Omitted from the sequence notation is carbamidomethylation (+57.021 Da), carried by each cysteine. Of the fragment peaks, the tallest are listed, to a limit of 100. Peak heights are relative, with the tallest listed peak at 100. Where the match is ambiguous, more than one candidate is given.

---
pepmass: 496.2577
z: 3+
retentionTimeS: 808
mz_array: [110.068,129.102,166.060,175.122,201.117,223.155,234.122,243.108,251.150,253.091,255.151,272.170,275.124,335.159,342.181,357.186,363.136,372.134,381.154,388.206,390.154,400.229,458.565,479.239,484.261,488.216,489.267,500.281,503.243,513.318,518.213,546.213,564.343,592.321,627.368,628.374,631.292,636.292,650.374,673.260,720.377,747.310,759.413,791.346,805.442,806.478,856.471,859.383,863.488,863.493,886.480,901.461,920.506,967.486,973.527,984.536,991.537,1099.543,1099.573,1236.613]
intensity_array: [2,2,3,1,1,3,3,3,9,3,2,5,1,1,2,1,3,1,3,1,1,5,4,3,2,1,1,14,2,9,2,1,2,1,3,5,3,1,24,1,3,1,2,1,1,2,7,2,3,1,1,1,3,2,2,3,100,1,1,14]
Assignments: y1 +R (175.122); y4 +PLD (500.281); y5 +K (628.374); y6 +M (759.413); y7 +P (856.471); y8 +Q (984.536); y9 +D (1099.543); y10 +H (1236.613); y11^3 +H (458.565); b2 +IH (251.150); b3 +H (388.206); b4 +D (503.243); b5 +Q (631.292); b7 +PM (859.383); y8-17 (967.486); y8-17^2 (484.261); a2 (223.155)
Call: IHHDQPMKPLDR
Confidence: 0.99
Modifications: none
Molecular formula: C64H103N21O18S
Calculated mass: 1485.7511 Da
Observed mass: 1485.751 Da

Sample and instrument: Protease used: trypsin.